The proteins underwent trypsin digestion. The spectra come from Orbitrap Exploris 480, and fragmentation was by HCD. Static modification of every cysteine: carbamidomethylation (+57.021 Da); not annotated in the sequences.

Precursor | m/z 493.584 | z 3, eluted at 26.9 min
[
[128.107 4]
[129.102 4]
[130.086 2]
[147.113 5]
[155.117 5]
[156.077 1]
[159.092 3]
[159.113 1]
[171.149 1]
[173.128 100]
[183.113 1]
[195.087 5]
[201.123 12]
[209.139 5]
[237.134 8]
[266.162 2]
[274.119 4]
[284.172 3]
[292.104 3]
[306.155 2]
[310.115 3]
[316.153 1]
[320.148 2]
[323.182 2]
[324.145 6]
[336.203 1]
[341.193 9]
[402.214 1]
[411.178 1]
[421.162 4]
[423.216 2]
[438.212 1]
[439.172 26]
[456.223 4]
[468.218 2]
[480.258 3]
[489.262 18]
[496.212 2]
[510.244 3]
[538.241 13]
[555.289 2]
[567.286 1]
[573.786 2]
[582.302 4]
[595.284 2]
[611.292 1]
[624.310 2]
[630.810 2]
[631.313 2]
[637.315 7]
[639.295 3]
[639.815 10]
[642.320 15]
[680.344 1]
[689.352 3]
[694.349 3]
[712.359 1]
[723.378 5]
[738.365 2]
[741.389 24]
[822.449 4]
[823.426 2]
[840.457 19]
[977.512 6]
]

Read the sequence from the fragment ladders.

The precursor sits at m/z 493.584 with charge 3+, so the neutral mass is 1477.730 Da.

y series read C-terminus first; origin at water plus a proton (19.018):
y1 147.113: +128.095 = K
y2 284.172: +137.059 = H
y3 341.193: +57.021 = G
y4 456.223: +115.030 = D
y5 555.289: +99.066 = V
y6 642.320: +87.031 = S
y7 741.389: +99.069 = V
y8 840.457: +99.068 = V
y9 977.512: +137.055 = H
Gap between the last y ion and the whole peptide (MH+): 501.23 = a gap, left open

With a proton (1.007) as the starting point, the b ladder from the N-terminus reads:
b2 201.123: +200.116 = tentatively L/I + S, or T + V, order unknown
b3 316.153: +115.030 = D
b5 639.295: +323.142 = tentatively H + W, order unknown
b6 738.365: +99.070 = V

b 316.153 plus y 977.512 differs from the neutral mass plus two protons by 186.08 = W

Reading, N- to C-terminus: [200.116]DWHVVSVDGHK (unresolved stretches are given as masses).

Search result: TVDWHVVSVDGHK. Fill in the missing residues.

200.116 = TV (calculated 200.116)
Its calculated mass is 1477.731 Da, and the precursor gives 1477.730.

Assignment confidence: 0.99
Peak assignments: y1+ at 147.113; y2+ at 284.172; y3+ at 341.193; y4+ at 456.223; y5+ at 555.289; y6+ at 642.320; y7+ at 741.389; y8+ at 840.457; y9+ at 977.512; y9++ at 489.262; y10++ at 582.302; y11++ at 639.815; y12++ at 689.352; b2+ at 201.123; b3+ at 316.153; b5+ at 639.295; b5++ at 320.148; b6+ at 738.365; y1-H2O+ at 129.102; y1-NH3+ at 130.086; y2-H2O+ at 266.162; y3-H2O+ at 323.182; y4-H2O+ at 438.212; y6-H2O+ at 624.310; y7-H2O+ at 723.378; y8-H2O+ at 822.449; y8-NH3+ at 823.426; y9-H2O++ at 480.258; y10-NH3++ at 573.786; y11-H2O++ at 630.810; y12-H2O++ at 680.344; b2-H2O+ at 183.113; a2+ at 173.128; a5+ at 611.292; int. GH at 195.087; int. HV-CO at 209.139; int. HV at 237.134; int. DGH at 310.115; int. WH at 324.145; int. HVV at 336.203; int. WHV at 423.216; int. DWH at 439.172; int. VDWH at 538.241; immonium W at 159.092; y11-H2O++ isotope at 631.313